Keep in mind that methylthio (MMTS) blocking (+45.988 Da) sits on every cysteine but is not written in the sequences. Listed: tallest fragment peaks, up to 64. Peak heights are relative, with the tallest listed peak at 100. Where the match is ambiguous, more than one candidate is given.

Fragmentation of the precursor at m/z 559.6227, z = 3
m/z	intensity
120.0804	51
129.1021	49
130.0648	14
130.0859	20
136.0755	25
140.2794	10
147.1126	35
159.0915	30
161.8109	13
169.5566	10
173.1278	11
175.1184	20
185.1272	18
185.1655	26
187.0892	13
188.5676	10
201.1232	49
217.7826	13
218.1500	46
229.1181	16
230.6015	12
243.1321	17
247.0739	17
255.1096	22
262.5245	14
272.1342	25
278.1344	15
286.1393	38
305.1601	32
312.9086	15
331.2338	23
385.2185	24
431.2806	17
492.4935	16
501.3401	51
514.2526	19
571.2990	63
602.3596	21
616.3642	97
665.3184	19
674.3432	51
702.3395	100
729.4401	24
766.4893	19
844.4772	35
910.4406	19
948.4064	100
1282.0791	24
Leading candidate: DRIWMMDIDGLLAK
Confidence: near certain, 99%
Lower-ranked matches: nothing close
Modified residues: none
Theoretical neutral mass: 1675.8426 Da
Mass error: +2.2 ppm
Explained intensity: 65%
Backbone bonds with an ion: 11 of 13
From protein: Malic enzyme (LOC103519081, A0A3Q0JD10)
Location: 35-48
Species: Diaphorina citri
Observed mass: 1675.846 Da
Interpreted peaks:
  147.1126 y1
  218.1500 y2
  331.2338 y3
  501.3401 y5
  616.3642 y6
  844.4772 y8
  272.1342 b2
  385.2185 b3
  571.2990 b4
  702.3395 b5
  948.4064 b7
  129.1021 y1-H2O
  130.0859 y1-NH3
  201.1232 y2-NH3
  255.1096 b2-NH3
  674.3432 a5
  185.1272 internal LA
  229.1181 internal DI
  247.0739 internal MD
  286.1393 internal IDG
  159.0915 imm(W)

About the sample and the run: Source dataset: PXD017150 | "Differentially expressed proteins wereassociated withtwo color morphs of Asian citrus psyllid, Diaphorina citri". Species: Diaphorina citri. The study compares protein profiles of blue and non-blue (gray and yellow) color morphs of the Asian citrus psyllid, which differ in flight capacity and in how efficiently they transmit the Huanglongbing-associated bacterium. It also asks how infection with that bacterium changes the abundance of immunity-related proteins in each morph. Digestion of the proteins employed trypsin. What were the spectra measured on? Q Exactive.